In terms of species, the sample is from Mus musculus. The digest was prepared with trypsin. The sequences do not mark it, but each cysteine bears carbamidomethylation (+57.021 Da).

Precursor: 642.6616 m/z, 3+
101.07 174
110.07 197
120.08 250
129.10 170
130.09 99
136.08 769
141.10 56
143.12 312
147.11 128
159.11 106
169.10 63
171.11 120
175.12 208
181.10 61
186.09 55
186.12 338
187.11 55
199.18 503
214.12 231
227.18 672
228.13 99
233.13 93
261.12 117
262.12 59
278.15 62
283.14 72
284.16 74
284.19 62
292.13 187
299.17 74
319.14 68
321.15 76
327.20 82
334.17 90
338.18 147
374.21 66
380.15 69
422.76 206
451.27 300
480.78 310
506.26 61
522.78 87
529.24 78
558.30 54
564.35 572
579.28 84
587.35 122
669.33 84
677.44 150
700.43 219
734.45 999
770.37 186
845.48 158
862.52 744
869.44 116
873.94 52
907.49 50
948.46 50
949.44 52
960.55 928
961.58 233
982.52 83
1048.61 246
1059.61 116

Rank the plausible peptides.
NVIINCTELVTYDLMK [99%]

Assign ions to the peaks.
129.10 y1-H2O, 130.09 y1-NH3, 136.08 immonium Y, 147.11 y1, 186.12 a2, 214.12 b2, 261.12 y2-NH3, 278.15 y2, 327.20 b3, 374.21 y3-NH3, 506.26 y4, 669.33 y5, 770.37 y6, 869.44 y7, 982.52 y8
Probably co-isolated: GLYQGFNVSVQGIIIYR/3 at m/z 643.02, with 171.11 b2, 175.12 y1, 334.17 b3, 338.18 y2, 451.27 y3, 564.35 y4, 677.44 y5, 734.45 y6, 862.52 y7, 961.58 y8, 1048.61 y9